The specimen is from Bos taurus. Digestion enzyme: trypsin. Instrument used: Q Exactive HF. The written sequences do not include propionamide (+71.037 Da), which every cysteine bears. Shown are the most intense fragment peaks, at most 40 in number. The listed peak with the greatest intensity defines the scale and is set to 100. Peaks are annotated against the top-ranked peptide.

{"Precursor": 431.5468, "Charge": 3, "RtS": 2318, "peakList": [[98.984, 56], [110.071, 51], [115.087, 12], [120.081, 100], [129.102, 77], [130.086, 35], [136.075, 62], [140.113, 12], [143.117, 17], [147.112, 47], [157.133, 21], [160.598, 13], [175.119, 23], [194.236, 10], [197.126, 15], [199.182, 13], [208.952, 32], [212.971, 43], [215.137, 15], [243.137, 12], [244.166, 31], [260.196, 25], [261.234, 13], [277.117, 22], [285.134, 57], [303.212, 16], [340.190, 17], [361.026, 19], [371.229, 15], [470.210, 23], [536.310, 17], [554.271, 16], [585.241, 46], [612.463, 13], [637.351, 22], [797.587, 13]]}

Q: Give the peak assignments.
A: 147.112 [y_1+], 260.196 [y_2+], 536.310 [y_4+], 637.351 [y_5+], 285.134 [b_2+], 470.210 [b_4+], 585.241 [b_5+], 129.102 [y_1-H2O+], 130.086 [y_1-NH3+], 371.229 [y_3-H2O+], 277.117 [FE internal], 110.071 [immonium H], 120.081 [immonium F]

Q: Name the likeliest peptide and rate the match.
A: HFANDATFEIK (99%)

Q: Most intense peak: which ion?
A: The peak at m/z 120.081 is the ion immonium F, which here means the immonium ion of phenylalanine.

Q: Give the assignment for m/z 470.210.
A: m/z 470.210 = b_4+; the first 4 residues (HFAN), charge 1+.